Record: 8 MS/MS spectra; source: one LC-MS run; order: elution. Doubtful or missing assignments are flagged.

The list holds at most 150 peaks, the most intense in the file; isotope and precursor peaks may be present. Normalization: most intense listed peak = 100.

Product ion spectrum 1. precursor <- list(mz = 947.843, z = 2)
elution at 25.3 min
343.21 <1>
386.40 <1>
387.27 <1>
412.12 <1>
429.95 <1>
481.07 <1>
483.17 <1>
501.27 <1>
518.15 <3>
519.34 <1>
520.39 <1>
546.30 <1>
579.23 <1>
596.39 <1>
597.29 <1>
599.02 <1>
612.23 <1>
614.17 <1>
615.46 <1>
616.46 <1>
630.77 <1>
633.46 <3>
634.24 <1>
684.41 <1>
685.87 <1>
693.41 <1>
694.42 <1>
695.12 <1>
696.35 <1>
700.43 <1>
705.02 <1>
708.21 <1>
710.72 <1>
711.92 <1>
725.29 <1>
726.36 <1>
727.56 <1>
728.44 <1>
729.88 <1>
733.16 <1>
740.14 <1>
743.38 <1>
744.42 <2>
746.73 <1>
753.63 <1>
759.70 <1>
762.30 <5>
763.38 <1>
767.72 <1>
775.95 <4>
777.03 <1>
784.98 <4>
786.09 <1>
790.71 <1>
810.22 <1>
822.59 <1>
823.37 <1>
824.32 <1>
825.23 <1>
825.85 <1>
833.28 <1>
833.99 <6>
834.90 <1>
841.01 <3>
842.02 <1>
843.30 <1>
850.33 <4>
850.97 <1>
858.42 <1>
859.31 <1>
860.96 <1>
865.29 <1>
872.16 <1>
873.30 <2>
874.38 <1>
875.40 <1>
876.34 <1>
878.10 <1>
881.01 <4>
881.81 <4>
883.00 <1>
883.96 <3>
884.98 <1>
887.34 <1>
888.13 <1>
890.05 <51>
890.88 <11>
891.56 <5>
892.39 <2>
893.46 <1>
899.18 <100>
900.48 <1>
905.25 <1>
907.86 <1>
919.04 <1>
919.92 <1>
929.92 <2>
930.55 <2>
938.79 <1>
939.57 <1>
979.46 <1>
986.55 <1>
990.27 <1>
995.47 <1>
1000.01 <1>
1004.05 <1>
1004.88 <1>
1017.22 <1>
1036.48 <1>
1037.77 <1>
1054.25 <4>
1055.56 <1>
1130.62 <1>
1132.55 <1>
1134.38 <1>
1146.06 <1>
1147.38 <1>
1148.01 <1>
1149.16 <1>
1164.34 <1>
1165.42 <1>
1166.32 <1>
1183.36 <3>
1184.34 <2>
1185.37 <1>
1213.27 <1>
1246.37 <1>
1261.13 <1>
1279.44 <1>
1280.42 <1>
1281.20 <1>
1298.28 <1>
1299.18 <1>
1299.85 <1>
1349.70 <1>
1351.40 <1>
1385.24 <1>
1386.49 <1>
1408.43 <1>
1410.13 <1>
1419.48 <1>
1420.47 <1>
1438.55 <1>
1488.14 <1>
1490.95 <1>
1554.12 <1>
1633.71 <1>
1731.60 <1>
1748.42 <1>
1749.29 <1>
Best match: [Acetyl]-ADNS[Phospho]SDEYEEDNKEK
Estimated probability: 0.50
Alternatives: [Acetyl]-ADNSS[Phospho]DEYEEDNKEK (0.45)
Positional isomers that this scan does not fully resolve.
Source protein: Intraflagellar transport protein 46 homolog (Ift46, Q9DB07)
Marked peaks (best match): 518.15 (y4), 519.34 (y4 13C), 633.46 (y5), 762.30 (y6), 763.38 (y6 13C), 784.98 (y13-H3PO4^2), 833.99 (y13^2), 841.01 (b7), 842.02 (b7 13C), 899.18 (prec-H3PO4^2), 1054.25 (y8), 1183.36 (y9), 1184.34 (y9 13C)

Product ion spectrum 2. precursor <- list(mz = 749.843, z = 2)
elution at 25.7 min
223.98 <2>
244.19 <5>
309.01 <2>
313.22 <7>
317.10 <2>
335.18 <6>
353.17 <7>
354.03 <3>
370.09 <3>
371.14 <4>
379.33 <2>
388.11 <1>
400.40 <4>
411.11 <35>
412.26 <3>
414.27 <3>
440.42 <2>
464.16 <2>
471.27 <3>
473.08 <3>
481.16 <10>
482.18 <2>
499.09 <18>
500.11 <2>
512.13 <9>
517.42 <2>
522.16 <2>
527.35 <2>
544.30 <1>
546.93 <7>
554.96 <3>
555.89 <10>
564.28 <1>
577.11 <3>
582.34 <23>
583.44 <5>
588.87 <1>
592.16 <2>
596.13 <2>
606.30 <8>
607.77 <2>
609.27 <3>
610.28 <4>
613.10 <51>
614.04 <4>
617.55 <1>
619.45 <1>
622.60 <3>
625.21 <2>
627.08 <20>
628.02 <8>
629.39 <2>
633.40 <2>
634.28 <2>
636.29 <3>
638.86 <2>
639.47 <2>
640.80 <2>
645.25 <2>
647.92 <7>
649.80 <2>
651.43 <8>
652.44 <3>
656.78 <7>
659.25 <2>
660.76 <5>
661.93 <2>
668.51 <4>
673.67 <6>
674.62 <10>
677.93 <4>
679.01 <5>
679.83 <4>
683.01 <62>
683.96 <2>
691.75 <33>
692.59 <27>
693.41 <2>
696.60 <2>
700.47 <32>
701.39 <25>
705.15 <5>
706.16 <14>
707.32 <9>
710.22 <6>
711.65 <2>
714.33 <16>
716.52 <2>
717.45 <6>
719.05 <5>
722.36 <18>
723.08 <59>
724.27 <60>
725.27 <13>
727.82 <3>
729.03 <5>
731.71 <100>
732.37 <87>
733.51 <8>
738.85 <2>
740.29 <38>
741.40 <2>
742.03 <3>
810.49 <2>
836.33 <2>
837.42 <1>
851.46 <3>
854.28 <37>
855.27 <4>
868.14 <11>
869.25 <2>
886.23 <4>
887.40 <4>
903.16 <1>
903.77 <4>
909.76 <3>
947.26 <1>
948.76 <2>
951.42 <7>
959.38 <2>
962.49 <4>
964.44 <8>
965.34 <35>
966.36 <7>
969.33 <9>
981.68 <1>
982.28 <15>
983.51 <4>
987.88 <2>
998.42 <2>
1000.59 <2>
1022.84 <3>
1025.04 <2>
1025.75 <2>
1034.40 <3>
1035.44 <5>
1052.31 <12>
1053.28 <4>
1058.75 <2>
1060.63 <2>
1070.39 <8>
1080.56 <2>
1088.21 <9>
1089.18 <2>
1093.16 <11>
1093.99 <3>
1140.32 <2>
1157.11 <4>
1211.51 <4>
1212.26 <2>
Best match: EGTTQQLQTTS[Phospho]PK
Estimated probability: 0.98
Bonds covered: 8 of 12; Source protein: RNA-binding protein 26 (Rbm26, Q6NZN0)
Marked peaks: 244.19 (y2), 313.22 (y3-H3PO4), 411.11 (y3), 412.26 (y3 13C), 414.27 (y4-H3PO4), 499.09 (b5-H2O), 512.13 (y4), 555.89 (y9^2), 613.10 (y5), 614.04 (y5 13C), 627.08 (b6-H2O), 700.47 (prec-H3PO4^2), 854.28 (y7), 855.27 (y7 13C), 868.14 (b8-H2O), 886.23 (b8), 964.44 (y8-H2O), 969.33 (b9-H2O), 982.28 (y8), 1070.39 (b10-H2O), 1088.21 (b10), 1089.18 (b10 13C), 1211.51 (y10)

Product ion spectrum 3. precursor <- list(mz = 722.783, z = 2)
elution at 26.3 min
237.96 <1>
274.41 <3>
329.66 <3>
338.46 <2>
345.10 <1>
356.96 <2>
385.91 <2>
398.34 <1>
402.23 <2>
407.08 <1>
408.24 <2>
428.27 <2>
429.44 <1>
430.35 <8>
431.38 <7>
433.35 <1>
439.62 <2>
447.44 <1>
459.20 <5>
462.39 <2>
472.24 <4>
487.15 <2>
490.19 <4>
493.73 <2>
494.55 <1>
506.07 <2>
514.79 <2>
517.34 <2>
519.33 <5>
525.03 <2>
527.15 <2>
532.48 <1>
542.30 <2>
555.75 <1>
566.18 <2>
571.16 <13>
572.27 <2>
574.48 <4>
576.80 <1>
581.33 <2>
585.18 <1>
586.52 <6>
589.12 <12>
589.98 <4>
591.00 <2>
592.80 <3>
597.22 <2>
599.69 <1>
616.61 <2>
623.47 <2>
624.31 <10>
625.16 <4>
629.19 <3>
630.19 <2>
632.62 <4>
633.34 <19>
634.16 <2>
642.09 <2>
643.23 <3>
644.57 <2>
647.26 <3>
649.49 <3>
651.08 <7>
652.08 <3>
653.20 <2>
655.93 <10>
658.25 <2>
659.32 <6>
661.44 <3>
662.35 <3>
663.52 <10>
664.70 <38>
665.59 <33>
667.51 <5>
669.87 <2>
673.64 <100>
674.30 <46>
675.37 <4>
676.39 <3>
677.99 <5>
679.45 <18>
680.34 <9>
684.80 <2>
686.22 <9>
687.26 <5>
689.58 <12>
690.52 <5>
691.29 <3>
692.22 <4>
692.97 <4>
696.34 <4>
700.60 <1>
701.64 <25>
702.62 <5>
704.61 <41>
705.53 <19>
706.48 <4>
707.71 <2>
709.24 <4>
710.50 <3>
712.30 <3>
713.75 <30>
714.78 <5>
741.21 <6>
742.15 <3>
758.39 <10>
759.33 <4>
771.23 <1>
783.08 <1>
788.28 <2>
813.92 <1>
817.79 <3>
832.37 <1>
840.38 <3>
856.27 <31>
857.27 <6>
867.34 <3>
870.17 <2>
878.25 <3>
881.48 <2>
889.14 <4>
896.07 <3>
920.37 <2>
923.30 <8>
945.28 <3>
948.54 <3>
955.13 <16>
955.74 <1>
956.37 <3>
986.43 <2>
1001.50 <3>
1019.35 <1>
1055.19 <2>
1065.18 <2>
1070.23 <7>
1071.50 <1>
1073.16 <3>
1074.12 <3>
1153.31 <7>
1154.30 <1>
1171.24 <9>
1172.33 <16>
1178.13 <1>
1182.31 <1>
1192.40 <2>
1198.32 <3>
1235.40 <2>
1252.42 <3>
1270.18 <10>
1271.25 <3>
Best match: GSETDVDS[Phospho]DGGAVR
Estimated probability: 0.99
Bonds covered: 7 of 13; Source protein: Bromodomain and WD repeat-containing protein 1 (Brwd1, Q921C3)
Marked peaks: 356.96 (b4-H2O), 402.23 (y4), 459.20 (y5), 490.19 (b5), 571.16 (b6-H2O), 572.27 (b6-H2O 13C), 589.12 (b6), 589.98 (b6 13C), 643.23 (y7-H3PO4), 673.64 (prec-H3PO4^2), 686.22 (b7-H2O), 687.26 (b7-H2O 13C), 713.75 (prec-H2O^2), 741.21 (y7), 742.15 (y7 13C), 758.39 (y8-H3PO4), 759.33 (y8-H3PO4 13C), 856.27 (y8), 945.28 (b10-H3PO4), 955.13 (y9), 1070.23 (y10), 1171.24 (b12 or y11), 1172.33 (b13-H3PO4), 1270.18 (b13), 1271.25 (b13 13C)

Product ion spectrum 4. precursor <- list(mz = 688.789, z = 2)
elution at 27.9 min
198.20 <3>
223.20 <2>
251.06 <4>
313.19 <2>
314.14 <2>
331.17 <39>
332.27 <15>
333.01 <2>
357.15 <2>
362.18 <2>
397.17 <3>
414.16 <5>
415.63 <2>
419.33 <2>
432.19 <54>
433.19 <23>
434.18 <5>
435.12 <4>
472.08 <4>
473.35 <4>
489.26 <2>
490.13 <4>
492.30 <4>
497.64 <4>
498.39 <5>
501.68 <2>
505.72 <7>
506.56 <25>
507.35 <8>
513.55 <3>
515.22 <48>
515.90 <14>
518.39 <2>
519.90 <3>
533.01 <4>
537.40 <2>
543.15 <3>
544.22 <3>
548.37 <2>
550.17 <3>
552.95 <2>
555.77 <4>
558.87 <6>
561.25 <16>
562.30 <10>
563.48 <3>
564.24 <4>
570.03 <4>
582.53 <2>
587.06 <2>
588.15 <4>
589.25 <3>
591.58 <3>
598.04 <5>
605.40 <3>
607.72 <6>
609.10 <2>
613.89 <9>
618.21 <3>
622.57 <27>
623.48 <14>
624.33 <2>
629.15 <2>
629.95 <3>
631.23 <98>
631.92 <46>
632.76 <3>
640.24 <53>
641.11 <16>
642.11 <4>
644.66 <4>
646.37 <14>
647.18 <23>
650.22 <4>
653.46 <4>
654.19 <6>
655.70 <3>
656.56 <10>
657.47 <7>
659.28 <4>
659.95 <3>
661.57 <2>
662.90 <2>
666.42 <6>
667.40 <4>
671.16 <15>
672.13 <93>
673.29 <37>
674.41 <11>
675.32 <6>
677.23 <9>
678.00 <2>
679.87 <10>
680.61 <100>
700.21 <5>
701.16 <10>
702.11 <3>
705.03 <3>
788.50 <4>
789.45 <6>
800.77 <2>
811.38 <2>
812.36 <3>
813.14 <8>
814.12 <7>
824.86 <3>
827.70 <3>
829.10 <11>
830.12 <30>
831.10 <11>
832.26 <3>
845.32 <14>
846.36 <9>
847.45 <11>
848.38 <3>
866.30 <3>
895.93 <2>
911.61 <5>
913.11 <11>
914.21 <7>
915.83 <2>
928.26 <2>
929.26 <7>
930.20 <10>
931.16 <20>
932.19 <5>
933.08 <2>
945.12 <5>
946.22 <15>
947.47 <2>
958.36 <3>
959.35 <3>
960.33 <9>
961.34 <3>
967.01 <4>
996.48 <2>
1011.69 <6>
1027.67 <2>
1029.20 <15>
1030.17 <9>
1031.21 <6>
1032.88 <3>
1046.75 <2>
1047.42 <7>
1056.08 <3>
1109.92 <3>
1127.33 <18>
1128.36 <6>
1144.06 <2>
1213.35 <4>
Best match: YSS[Phospho]NGNLETPSK
Estimated probability: 0.90
Alternatives: YS[Phospho]SNGNLETPSK (0.05)
Positional isomers that this scan does not fully resolve.
Bonds covered: 5 of 11; Source protein: Occludin (Ocln, Q61146)
Marked peaks (best match): 251.06 (b2), 331.17 (y3), 432.19 (y4), 515.22 (b4-NH3 or y10-H3PO4^2), 561.25 (y5), 640.24 (prec-H3PO4^2), 679.87 (prec-H2O^2), 680.61 (prec-NH3^2), 845.32 (y8), 846.36 (y8 13C), 847.45 (b8-H3PO4), 848.38 (b8-H3PO4 13C), 928.26 (b8-NH3), 1029.20 (b9-NH3), 1030.17 (b9-NH3 13C)

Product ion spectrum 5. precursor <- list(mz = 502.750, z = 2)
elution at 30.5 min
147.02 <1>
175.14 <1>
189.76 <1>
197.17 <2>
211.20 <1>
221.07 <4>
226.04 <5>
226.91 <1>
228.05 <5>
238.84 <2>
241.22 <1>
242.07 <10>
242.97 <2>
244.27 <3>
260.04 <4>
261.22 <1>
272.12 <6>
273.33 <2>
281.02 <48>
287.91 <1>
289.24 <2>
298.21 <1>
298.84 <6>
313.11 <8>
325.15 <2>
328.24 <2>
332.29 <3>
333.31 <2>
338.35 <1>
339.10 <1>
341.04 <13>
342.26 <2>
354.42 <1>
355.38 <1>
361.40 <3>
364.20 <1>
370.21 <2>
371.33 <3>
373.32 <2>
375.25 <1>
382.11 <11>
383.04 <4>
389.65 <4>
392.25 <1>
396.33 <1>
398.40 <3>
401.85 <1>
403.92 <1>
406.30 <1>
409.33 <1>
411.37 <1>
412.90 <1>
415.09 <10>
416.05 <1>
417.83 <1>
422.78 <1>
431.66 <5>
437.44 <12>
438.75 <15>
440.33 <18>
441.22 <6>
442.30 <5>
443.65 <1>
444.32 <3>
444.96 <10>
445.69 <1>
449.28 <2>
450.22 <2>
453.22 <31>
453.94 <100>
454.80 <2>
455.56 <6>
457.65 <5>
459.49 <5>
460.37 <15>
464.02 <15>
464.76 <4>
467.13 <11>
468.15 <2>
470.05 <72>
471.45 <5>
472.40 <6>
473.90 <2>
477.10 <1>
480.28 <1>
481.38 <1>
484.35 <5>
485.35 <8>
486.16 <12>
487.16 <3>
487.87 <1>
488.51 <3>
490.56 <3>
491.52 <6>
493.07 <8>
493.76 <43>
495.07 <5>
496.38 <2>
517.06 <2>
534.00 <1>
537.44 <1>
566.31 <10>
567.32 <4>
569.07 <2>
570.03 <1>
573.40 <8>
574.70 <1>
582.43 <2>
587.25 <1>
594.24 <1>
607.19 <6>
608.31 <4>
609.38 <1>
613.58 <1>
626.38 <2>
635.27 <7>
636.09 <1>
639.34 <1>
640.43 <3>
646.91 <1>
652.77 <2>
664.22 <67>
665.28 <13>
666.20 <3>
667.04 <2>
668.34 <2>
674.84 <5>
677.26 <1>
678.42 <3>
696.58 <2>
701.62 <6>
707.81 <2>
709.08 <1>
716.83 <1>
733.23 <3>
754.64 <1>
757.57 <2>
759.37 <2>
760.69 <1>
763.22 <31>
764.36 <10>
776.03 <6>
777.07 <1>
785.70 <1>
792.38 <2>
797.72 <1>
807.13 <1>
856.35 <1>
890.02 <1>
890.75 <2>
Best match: AGIVGS[Phospho]PAPR
Estimated probability: 0.99
Bonds covered: 6 of 9; Source protein: Testis-specific Y-encoded-like protein 1 (Tspyl1, O88852)
Marked peaks: 242.07 (b3), 272.12 (y2), 313.11 (a4), 341.04 (b4), 382.11 (y7^2), 438.75 (y8^2), 440.33 (y4), 441.22 (y4 13C), 453.94 (prec-H3PO4^2), 467.13 (b6-H3PO4 or y9^2), 493.76 (prec-H2O^2), 566.31 (y6-H3PO4), 567.32 (y6-H3PO4 13C), 607.19 (y5), 635.27 (b8-H3PO4), 636.09 (b8-H3PO4 13C), 664.22 (y6), 733.23 (b8), 763.22 (y7), 764.36 (y7 13C)

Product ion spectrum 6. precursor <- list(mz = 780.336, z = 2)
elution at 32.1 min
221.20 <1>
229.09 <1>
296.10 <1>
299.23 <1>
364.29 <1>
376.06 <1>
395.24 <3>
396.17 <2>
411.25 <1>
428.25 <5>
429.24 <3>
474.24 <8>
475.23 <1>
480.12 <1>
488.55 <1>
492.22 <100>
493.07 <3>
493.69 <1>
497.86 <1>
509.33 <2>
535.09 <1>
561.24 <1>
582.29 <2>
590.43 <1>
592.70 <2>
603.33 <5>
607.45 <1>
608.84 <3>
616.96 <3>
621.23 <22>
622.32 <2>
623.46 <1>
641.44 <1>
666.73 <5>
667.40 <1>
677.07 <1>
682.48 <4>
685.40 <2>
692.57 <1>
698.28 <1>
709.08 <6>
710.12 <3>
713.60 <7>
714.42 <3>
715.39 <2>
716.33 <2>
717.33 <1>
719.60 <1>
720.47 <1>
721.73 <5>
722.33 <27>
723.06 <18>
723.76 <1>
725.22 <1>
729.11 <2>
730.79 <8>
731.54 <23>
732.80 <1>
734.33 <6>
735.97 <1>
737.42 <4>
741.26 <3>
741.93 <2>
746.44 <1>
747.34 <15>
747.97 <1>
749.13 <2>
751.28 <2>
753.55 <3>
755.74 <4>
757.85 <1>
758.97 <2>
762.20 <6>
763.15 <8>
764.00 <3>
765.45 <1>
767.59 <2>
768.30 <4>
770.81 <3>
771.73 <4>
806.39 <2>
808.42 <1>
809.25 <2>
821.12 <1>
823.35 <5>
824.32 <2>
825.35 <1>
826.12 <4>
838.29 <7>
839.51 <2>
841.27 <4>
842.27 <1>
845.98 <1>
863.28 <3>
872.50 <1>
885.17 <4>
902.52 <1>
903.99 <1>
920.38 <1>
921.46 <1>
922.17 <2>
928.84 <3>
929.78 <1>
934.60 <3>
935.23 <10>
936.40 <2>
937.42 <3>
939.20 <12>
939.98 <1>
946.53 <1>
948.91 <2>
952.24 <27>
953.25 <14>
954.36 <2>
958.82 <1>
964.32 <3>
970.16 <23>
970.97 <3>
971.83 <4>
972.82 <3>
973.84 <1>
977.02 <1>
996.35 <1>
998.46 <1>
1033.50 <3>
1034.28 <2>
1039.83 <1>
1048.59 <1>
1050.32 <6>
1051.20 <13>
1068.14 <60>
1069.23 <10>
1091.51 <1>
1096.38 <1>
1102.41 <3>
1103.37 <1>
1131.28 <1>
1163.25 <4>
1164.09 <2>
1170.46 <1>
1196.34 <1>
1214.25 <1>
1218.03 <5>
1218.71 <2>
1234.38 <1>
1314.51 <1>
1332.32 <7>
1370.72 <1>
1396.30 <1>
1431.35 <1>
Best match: NLNSS[Phospho]TELEPM[Oxidation]TK
Estimated probability: 0.80
Alternatives: NLNS[Phospho]STELEPM[Oxidation]TK (0.15); NLNSST[Phospho]ELEPM[Oxidation]TK (0.05)
Positional isomers that this scan does not fully resolve.
Source protein: V-set and immunoglobulin domain-containing protein 1 (Vsig1, Q9D2J4)
Marked peaks (best match): 395.24 (y3), 492.22 (y4), 493.07 (y4 13C), 621.23 (y5), 622.32 (y5 13C), 666.73 (y11^2), 723.06 (y12^2), 731.54 (prec-H3PO4^2), 734.33 (y6), 809.25 (b7-NH3), 826.12 (b7), 841.27 (b8-H3PO4), 842.27 (b8-H3PO4 13C), 863.28 (y7), 922.17 (b8-NH3), 939.20 (b8), 964.32 (y8), 970.16 (b9-H3PO4), 970.97 (b9-H3PO4 13C), 1033.50 (y9-H3PO4), 1050.32 (b9-H2O), 1051.20 (b9-NH3), 1068.14 (b9), 1069.23 (b9 13C), 1332.32 (y11)

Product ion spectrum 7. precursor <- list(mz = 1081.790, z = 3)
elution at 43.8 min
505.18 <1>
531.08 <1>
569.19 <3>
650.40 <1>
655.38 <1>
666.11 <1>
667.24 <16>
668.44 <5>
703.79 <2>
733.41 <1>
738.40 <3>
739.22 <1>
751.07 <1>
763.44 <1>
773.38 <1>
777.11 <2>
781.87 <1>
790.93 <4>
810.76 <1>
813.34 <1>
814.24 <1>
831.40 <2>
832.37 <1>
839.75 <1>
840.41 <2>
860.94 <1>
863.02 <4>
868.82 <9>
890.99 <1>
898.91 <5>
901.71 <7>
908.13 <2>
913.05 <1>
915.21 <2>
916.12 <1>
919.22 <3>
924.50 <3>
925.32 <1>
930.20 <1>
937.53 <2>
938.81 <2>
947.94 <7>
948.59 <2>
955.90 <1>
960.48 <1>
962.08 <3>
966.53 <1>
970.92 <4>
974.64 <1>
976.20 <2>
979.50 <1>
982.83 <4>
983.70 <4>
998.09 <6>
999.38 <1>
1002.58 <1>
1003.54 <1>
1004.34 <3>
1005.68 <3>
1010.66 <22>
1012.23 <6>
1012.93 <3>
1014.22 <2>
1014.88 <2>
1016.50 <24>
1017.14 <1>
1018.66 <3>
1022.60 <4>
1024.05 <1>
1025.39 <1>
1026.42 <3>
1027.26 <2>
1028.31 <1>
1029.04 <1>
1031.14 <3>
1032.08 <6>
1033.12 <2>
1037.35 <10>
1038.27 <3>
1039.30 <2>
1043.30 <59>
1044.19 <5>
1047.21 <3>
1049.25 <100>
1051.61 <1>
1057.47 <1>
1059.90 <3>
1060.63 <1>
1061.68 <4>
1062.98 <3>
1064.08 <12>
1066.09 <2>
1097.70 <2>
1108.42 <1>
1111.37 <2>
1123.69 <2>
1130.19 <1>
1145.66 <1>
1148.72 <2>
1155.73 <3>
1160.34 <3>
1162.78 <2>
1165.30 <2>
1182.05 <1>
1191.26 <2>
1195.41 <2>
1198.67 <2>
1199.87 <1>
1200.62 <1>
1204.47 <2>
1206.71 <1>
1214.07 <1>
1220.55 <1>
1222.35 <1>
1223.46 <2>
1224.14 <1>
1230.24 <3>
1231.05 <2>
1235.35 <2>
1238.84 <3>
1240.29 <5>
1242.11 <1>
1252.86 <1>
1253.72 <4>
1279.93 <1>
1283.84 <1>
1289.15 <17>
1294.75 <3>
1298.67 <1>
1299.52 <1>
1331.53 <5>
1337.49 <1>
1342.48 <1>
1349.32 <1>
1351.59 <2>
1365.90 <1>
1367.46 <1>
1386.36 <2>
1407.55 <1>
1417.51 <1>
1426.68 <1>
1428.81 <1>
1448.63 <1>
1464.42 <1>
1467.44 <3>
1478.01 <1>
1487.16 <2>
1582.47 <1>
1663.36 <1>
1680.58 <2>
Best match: [Acetyl]-ASSSS[Phospho]PERGLEALRDTDES[Phospho]EGEAPGPSGPR
Estimated probability: 0.55
Alternatives: [Acetyl]-ASS[Phospho]SSPERGLEALRDTDES[Phospho]EGEAPGPSGPR (0.15); [Acetyl]-AS[Phospho]SSSPERGLEALRDTDES[Phospho]EGEAPGPSGPR (0.15); [Acetyl]-ASSS[Phospho]SPERGLEALRDTDES[Phospho]EGEAPGPSGPR (0.10)
Positional isomers that this scan does not fully resolve.
Source protein: EZH inhibitory protein (Ezhip, B1B0V2)
Marked peaks (best match): 667.24 (y7), 738.40 (y8), 739.22 (y8 13C), 790.93 (b15-H3PO4^2), 868.82 (y25-H3PO4^3), 898.91 (b17-H3PO4^2), 947.94 (b17^2), 962.08 (y19-H3PO4^2), 1010.66 (y19^2), 1026.42 (y20-H3PO4^2), 1047.21 (b19-H3PO4^2), 1049.25 (prec-H3PO4^3), 1238.84 (y23^2), 1240.29 (b23-H3PO4^2), 1253.72 (b22^2), 1289.15 (b23^2), 1331.53 (y13-H2O), 1351.59 (y25^2)

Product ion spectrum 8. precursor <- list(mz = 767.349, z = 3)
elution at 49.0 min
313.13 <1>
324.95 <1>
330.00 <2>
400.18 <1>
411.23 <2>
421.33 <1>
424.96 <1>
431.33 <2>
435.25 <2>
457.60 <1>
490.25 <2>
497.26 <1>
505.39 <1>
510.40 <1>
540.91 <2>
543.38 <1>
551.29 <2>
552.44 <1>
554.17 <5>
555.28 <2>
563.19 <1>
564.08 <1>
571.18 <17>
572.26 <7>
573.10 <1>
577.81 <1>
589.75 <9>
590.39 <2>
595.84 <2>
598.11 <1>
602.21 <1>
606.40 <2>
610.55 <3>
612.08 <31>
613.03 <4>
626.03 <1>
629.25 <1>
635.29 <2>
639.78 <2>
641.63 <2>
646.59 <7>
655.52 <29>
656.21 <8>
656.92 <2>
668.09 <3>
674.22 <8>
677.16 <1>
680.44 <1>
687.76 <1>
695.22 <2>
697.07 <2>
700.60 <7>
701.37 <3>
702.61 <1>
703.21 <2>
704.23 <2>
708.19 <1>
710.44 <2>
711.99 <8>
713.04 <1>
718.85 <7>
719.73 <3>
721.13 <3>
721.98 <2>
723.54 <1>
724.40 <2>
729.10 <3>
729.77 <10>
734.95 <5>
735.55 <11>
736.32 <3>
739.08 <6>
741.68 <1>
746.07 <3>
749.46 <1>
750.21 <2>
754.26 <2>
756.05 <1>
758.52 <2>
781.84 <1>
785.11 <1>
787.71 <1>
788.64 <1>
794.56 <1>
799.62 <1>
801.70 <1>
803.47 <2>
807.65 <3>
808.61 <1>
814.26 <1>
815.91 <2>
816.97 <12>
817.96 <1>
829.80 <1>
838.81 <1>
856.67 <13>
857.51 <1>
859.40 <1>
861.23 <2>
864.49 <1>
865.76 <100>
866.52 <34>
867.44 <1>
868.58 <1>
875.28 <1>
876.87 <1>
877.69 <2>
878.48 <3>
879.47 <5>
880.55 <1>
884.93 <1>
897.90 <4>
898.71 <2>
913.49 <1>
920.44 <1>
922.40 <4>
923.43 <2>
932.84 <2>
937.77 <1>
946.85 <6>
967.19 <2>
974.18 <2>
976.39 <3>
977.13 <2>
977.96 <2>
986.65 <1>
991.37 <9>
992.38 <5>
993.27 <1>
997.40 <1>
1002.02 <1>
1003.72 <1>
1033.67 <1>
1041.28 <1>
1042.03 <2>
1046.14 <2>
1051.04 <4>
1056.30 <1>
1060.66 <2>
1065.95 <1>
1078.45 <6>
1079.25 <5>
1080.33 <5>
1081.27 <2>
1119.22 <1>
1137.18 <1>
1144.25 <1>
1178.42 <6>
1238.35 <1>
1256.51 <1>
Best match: AEEQLPPLLSPPS[Phospho]PST[Phospho]PHSR
Estimated probability: 0.25
Alternatives: AEEQLPPLLSPPS[Phospho]PS[Phospho]TPHSR (0.15); AEEQLPPLLSPPS[Phospho]PSTPHS[Phospho]R (0.15); AEEQLPPLLSPPSPST[Phospho]PHS[Phospho]R (0.10); something unlisted (0.35)
Positional isomers that this scan does not fully resolve.
Marked peaks (best match): 330.00 (b3), 571.18 (b5), 572.26 (b5 13C), 612.08 (y10^2), 655.52 (y11^2), 816.97 (y14^2), 856.67 (y15-H2O^2 or y15-NH3^2), 865.76 (y15^2), 878.48 (b8), 991.37 (b9), 992.38 (b9 13C), 1078.45 (b10)

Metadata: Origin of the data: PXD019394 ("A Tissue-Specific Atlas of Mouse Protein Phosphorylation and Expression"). The biological source of the sample is Mus musculus. Recorded for this sample: run type: fraction series; material: testis; extract: phosphopeptides, SCX-IMAC enrichment; fraction: 4. The proteins underwent trypsin digestion. MS/MS on LTQ Orbitrap, fragmentation by CID. Fragment masses are of low resolution, good to about 0.5 m/z.